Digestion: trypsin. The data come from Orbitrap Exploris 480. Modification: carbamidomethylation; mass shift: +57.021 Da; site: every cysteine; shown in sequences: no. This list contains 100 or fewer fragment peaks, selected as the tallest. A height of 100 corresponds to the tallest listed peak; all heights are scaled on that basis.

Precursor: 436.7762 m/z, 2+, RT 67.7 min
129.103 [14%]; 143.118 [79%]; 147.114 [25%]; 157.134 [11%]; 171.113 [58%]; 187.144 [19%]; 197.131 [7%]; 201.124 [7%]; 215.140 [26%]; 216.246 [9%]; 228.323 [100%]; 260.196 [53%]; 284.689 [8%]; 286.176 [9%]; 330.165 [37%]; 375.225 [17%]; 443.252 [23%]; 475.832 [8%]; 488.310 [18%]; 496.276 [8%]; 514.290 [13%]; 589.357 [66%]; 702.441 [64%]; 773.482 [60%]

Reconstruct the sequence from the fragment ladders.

The precursor appears at m/z 436.7762 with charge 2+; its neutral mass is 871.538 Da.

Beginning at water plus a proton (19.018), read the y ions from the C-terminus:
y1 147.114: +128.096 = K
y2 260.196: +113.082 = L/I
y3 375.225: +115.029 = D
y4 488.310: +113.085 = L/I
y5 589.357: +101.047 = T
y6 702.441: +113.084 = L/I
y7 773.482: +71.041 = A
Subtract the last y ion from the whole peptide (MH+): 99.06 = V

Sequence matched: VAITIDIK (theoretical mass 871.538 Da). The steps do not tell L from I, so the letters chosen there are not shown by the ladders.

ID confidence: 0.99
Fragment assignments:
- 143.118: a2
- 589.357: y5
- 702.441: y6
- 773.482: y7
- 171.113: b2
- 260.196: y2
- 330.165: internal TID
- 215.140: internal IT
- 147.114: y1
- 443.252: internal ITID
- 187.144: internal IT-28
- 488.310: y4
- 375.225: y3
- 129.103: y1-18
- 286.176: y5-18^2+
- 197.131: internal IT-18